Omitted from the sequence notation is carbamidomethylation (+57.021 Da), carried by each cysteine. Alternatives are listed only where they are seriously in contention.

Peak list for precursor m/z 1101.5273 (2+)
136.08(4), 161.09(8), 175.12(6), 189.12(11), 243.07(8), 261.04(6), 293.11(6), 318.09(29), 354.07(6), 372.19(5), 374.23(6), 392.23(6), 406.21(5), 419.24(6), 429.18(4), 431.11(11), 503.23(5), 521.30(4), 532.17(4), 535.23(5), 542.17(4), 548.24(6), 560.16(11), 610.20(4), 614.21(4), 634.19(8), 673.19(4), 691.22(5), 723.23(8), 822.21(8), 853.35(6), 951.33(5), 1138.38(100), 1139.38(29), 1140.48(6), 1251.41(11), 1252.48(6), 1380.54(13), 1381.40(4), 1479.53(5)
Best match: GMEIEYVELPTSSFAEMIR (near certain)
Chemical formula: C97H152N22O32S2 | Calculated monoisotopic mass: 2201.0384 Da | Precursor mass error: +0.7 ppm | Share of listed intensity explained: 76% | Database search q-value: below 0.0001 | Order taken from the database: G1-M2, T11-S12, S13-A15, M17-I18
Ions assigned: 136.08 [immonium Y] | 161.09 [a2] | 175.12 [y1] | 189.12 [b2] | 318.09 [b3] | 419.24 [y3] | 431.11 [b4] | 521.30 [y9^2] | 532.17 [a5] | 542.17 [b5-H2O] | 548.24 [y4] | 560.16 [b5] | 723.23 [b6] | 822.21 [b7] | 853.35 [y7] | 951.33 [b8] | 1138.38 [y10] | 1139.38 [y10 isotope] | 1251.41 [y11] | 1252.48 [y11 isotope] | 1380.54 [y12] | 1381.40 [y12 isotope] | 1479.53 [y13]

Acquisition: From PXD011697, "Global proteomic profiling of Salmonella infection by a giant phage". The sample was taken from Salmonella phage SPN3US. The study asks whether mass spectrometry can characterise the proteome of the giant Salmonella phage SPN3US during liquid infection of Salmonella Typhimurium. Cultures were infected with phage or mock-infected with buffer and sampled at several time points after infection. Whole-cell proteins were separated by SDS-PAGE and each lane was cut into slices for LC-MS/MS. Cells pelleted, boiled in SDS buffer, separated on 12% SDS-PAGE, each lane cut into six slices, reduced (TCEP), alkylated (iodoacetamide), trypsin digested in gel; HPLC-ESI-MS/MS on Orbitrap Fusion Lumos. Sample details: material: cells; medium: M9CA medium with glucose. The digestion used trypsin. Tandem mass spectra were obtained on Orbitrap Fusion Lumos. Expect fragment mass errors of up to 0.5 m/z.